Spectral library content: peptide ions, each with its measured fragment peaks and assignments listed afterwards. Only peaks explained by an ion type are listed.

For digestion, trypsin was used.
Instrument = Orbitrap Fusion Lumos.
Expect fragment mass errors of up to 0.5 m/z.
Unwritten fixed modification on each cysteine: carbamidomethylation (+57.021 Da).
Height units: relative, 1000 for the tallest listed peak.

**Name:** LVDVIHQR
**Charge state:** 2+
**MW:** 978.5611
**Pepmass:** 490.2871
mz;Abundance;ion
110.24;31;immonium H
175.19;86;y1+
185.27;663;a2+
213.19;189;b2+
277.31;54;y4++
286.28;25;y2-NH3+
303.29;101;y2+
326.72;76;y5++
328.27;278;b3+
384.34;186;y6++
399.36;65;a4+
423.31;51;y3-NH3+
427.36;52;b4+
433.77;173;y7++
440.33;311;y3+
441.28;25;y3+ M+1
553.36;337;y4+
554.33;23;y4+ M+1
649.45;33;a6+
652.44;227;y5+
653.39;19;y5+ M+1
750.42;70;y6-NH3+
767.48;1000;y6+
768.47;86;y6+ M+1
866.54;125;y7+
Confidence in the match: confident

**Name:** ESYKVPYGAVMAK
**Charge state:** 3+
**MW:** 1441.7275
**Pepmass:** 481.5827
mz;Abundance;ion
102.15;60;a1+
129.16;577;y1-H2O+
136.09;1000;immonium Y
147.12;206;y1+
175.13;62;y3++
189.17;57;a2+
199.13;72;b2-H2O+
200.21;87;y2-H2O+
218.21;326;y2+
260.18;55;y5++
331.15;83;y3-H2O+
349.24;425;y3+
350.33;55;y3+ M+1
418.82;233;y8++
430.27;92;y4-H2O+
448.25;344;y4+
449.26;63;y4+ M+1
490.26;191;b4-H2O+
519.32;166;y5+
520.30;48;y5+ M+1
576.33;973;y6+
577.34;121;y6+ M+1
589.33;963;b5-H2O+
607.29;75;b5+
686.37;396;b6-H2O+
739.39;275;y7+
836.42;301;y8+
837.40;70;y8+ M+1
906.41;56;b8-H2O+
Confidence in the match: confident

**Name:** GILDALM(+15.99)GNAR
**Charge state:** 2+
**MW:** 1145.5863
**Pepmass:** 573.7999
mz;Abundance;ion
143.21;1000;a2+
157.20;75;y1-H2O+
171.19;523;b2+
175.20;157;y1+
229.25;243;y2-NH3+
246.25;97;y2+
284.30;149;b3+
339.29;124;y6++
360.31;72;y3+
374.74;132;y7++
399.33;109;b4+
417.31;544;y4+
470.35;108;b5+
488.94;168;y9++
564.41;750;y5+
677.43;505;y6+
678.41;58;y6+ M+1
748.44;557;y7+
749.40;65;y7+ M+1
863.49;866;y8+
864.48;115;y8+ M+1
976.55;405;y9+
977.51;56;y9+ M+1
Confidence in the match: confident

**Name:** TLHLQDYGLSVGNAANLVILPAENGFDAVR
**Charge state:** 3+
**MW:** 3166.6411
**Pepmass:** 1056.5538
mz;Abundance;ion
110.12;146;immonium H
120.21;150;immonium F
136.10;156;immonium Y
175.20;221;y1+
187.10;178;a2+
297.16;172;b5++
345.19;195;y3+
454.27;150;y8++
465.26;100;b4+
538.47;271;y10++
664.32;134;y6+
708.36;169;b6+
709.34;99;b6+ M+1
735.54;306;b14++
778.41;152;y7+
871.45;119;b7+
884.56;382;b17++
1041.49;177;b9+
1075.47;1000;y10+
1076.50;508;y10+ M+1
1188.59;329;y11+
1189.55;138;y11+ M+1
1301.69;249;y12+
1302.59;134;y12+ M+1
Confidence in the match: confident

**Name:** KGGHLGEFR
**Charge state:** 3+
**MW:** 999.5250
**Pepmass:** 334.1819
mz;Abundance;ion
110.19;1000;immonium H
120.15;852;immonium F
158.14;264;a2+ or y1-NH3+
168.19;380;b2-H2O+
175.19;562;y1+
247.38;171;b5++
322.22;610;y2+
380.13;510;y6++ or b4+
508.33;834;y4+
621.40;443;y5+
Confidence in the match: confident